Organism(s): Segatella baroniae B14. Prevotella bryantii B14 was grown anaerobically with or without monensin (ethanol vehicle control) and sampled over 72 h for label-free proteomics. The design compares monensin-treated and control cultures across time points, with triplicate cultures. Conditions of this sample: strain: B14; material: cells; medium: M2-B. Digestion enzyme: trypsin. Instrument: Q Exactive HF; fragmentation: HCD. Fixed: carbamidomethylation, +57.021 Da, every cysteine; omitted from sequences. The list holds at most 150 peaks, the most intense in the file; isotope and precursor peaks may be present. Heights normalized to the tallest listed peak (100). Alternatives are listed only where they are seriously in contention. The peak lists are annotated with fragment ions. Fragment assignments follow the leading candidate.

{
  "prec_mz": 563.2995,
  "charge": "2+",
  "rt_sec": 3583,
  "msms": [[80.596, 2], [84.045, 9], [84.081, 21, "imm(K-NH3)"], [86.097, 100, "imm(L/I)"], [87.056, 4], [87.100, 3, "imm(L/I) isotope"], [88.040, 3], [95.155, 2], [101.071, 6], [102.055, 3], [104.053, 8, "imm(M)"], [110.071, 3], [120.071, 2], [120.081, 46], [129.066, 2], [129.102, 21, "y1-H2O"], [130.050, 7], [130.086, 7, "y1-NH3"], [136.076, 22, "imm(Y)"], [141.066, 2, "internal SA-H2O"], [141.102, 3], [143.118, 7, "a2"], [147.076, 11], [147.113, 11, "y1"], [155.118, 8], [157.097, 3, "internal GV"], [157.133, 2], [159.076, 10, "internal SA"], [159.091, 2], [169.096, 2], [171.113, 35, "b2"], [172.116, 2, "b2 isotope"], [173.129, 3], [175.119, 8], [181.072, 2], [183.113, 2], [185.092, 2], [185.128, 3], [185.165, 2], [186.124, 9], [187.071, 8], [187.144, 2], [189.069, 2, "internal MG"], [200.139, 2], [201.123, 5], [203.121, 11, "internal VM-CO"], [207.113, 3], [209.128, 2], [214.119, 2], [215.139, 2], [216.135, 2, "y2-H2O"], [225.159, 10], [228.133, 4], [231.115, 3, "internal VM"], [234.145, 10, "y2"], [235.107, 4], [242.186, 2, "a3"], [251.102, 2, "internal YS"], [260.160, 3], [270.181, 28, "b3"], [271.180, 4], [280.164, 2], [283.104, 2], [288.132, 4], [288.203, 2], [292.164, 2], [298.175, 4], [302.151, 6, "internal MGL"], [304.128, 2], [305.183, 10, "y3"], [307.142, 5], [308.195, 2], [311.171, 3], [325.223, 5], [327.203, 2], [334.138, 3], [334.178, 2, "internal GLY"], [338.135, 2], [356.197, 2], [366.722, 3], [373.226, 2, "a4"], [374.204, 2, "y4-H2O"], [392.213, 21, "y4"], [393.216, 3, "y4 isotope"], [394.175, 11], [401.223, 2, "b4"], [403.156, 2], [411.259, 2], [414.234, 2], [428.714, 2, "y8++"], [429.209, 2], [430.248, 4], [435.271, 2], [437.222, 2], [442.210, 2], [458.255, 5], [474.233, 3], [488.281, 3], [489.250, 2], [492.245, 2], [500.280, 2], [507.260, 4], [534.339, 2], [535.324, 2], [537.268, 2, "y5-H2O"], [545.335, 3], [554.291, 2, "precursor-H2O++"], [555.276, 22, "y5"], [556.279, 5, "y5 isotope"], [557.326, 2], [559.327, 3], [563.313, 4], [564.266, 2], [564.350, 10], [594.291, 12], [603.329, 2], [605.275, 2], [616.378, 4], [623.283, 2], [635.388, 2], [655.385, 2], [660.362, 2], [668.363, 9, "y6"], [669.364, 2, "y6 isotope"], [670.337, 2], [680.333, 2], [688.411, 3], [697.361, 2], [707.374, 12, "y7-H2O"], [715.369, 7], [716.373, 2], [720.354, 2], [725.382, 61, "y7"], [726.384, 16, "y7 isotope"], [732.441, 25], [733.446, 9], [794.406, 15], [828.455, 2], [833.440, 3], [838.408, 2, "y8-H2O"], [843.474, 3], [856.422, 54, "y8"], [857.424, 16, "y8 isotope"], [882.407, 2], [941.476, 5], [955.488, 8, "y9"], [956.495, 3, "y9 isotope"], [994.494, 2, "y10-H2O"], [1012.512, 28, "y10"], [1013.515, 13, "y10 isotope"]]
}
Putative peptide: IGVMGLYSASK [confident]
Modifications: none | Mass error: -4.9 ppm | Share of listed intensity explained: 59% | Bond coverage: 10 of 10 | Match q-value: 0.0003 | Taxon: Segatella baroniae | Order taken from the database: none